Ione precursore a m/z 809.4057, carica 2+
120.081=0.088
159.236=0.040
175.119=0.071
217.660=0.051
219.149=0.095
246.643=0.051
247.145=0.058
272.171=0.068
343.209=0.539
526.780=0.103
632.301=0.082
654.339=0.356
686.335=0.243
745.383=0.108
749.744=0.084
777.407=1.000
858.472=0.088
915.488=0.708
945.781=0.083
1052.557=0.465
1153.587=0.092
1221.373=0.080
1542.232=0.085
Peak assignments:
| m/z | ion |
|---|---|
| 175.119 | y1 |
| 272.171 | y2 |
| 343.209 | y3 |
| 632.301 | y6 |
| 745.383 | y7 |
| 858.472 | y8 |
| 915.488 | y9 |
| 1052.557 | y10 |
| 526.780 | y10(2+) |
| 1153.587 | y11 |
| 686.335 | y13(2+) |
| 247.145 | b2 |
| 654.339 | y13-CH4SO(2+) |
| 219.149 | a2 |
| 777.407 | p-CH4SO(2+) |
| 120.081 | immonium F |
Best candidate: FVM(+15.99)ATHGLLSSDAPR 0.99
Modifications: oxidation on M3
Chemical formula: C70H112N20O22S
Calculated monoisotopic mass: 1616.7981 Da
Mass error: -0.8 ppm
Matched intensity: 90%
Bond coverage: 10 of 14
Protein match: Phosphoribosyl pyrophosphate synthase-associated protein 2 (PRPSAP2, O60256)
Organism: Homo sapiens
Precursor neutral mass: 1616.797 Da

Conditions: Sample: Homo sapiens. Frag. method: HCD.